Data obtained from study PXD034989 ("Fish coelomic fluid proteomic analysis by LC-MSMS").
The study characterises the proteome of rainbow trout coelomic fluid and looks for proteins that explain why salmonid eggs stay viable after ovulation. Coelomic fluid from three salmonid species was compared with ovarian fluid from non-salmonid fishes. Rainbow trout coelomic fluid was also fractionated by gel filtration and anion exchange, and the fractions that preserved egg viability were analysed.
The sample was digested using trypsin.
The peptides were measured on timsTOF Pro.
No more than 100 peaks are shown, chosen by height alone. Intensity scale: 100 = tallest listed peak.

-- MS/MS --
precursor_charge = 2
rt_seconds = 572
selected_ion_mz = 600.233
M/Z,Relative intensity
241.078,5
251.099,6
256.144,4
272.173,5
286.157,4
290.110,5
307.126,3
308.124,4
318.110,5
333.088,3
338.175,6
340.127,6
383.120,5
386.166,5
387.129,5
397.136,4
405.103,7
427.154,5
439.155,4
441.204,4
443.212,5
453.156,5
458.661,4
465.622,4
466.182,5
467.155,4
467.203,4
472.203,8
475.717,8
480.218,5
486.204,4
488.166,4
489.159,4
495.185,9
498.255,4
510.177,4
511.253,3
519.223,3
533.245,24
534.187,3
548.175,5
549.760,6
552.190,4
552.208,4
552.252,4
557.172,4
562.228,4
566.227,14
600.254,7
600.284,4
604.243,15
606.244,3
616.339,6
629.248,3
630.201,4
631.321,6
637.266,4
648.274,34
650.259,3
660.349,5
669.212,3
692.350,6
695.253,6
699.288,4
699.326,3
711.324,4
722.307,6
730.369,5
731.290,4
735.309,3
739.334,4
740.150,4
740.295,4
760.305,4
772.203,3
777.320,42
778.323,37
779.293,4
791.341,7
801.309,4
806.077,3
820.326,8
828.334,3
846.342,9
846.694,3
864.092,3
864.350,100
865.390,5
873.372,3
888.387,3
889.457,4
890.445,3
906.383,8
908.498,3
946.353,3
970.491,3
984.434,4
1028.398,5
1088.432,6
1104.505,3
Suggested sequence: GDYSEDC[+57.0215]TPR - 0.99
PTMs: carbamidomethylation on C7; Formula: C47H70N14O21S; Share of listed intensity explained: 40%; Bonds covered: 5 of 9; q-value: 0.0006; Observed mass: 1198.451 Da; Residues the ladder does not order: G1-Y3, C7-T8, P9-R10
Fragment assignments: y2 (272.173); a3 (308.124); b3-H2O (318.110); internal EDC[+57.0215] (405.103); y4 (533.245); b5-H2O (534.187); b5 (552.190); y5 (648.274); y6-NH3 (760.305); y6 (777.320); y6 iso1 (778.323); y7-H2O (846.342); y7 (864.350)